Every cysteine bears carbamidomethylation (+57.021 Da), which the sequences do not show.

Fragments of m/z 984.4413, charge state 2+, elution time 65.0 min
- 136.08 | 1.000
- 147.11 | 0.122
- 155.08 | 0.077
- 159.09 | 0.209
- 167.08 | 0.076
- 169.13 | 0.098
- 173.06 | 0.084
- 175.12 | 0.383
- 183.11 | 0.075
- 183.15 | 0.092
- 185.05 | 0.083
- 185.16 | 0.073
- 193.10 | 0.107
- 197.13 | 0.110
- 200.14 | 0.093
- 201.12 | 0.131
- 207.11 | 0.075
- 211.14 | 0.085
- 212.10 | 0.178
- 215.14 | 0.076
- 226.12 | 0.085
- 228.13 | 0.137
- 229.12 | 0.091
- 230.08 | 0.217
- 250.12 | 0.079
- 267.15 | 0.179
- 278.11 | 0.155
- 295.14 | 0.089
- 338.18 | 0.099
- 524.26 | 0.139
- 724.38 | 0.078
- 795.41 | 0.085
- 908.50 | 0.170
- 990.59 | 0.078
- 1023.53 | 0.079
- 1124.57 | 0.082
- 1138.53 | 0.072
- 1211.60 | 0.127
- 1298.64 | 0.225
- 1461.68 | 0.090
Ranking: {"DGGYNYSSTDLASIWYR": 0.99}
Modified residues: none; Cleavages seen: 13 of 16
Marked peaks:
  136.08 immonium Y
  159.09 immonium W
  173.06 b2
  175.12 y1
  183.11 internal SI-H2O
  201.12 internal SI
  229.12 internal DL
  230.08 b3
  250.12 internal YN-CO
  278.11 internal YN
  338.18 y2
  524.26 y3
  724.38 y5
  795.41 y6
  908.50 y7
  1023.53 y8
  1124.57 y9
  1211.60 y10
  1298.64 y11
  1461.68 y12

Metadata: The proteins had been digested by trypsin. The data were collected using HCD fragmentation.